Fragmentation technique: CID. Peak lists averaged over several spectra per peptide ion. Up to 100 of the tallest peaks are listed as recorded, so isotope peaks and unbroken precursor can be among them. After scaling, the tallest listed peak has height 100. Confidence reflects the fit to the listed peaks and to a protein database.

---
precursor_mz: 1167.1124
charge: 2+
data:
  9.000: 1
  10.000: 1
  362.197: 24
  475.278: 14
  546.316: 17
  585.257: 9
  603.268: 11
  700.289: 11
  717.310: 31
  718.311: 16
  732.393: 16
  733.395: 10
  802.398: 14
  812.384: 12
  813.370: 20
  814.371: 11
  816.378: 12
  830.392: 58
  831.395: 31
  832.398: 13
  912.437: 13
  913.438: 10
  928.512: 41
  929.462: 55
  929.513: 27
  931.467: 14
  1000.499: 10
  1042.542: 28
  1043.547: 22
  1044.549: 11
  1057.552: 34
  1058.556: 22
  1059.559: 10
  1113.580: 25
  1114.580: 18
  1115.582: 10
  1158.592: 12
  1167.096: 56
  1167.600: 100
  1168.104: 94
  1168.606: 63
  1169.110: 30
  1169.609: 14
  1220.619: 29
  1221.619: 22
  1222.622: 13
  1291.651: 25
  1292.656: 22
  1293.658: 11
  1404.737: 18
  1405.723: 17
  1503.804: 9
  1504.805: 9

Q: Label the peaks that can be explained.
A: 362.197 is y4, 475.278 is y5 +I, 546.316 is y6 +A, 732.393 is y7 +W, 928.512 is y9 +PV, 1057.552 is y10 +E, 1220.619 is y11 +Y, 1291.651 is y12 +A, 1404.737 is y13 +L, 1503.804 is y14 +V, 603.268 is b5, 717.310 is b6 +N, 830.392 is b7 +I, 929.462 is b8 +V, 1042.542 is b9 +L, 1113.580 is b10 +A, 585.257 is b5-H2O, 700.289 is b6-NH3, 812.384 is b7-H2O, 813.370 is b7-NH3, 912.437 is b8-NH3, 802.398 is a7, 1158.592 is parent-NH3^2, 1167.096 is parent^2, 718.311 is b6 iso1, 733.395 is y7 iso1, 814.371 is b7-NH3 iso1, 831.395 is b7 iso1, 832.398 is b7 iso2, 913.438 is b8-NH3 iso1, 929.513 is y9 iso1, 1043.547 is b9 iso1, 1044.549 is b9 iso2, 1058.556 is y10 iso1, 1059.559 is y10 iso2, 1114.580 is b10 iso1, 1115.582 is b10 iso2, 1167.600 is parent^2 iso1, 1168.104 is parent^2 iso2, 1168.606 is parent^2 iso3, 1221.619 is y11 iso1, 1222.622 is y11 iso2, 1292.656 is y12 iso1, 1293.658 is y12 iso2, 1405.723 is y13 iso1, 1504.805 is y14 iso1

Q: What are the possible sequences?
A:
1. ISDWTNIVLAYEPVWAIGTGK	very strong, 99%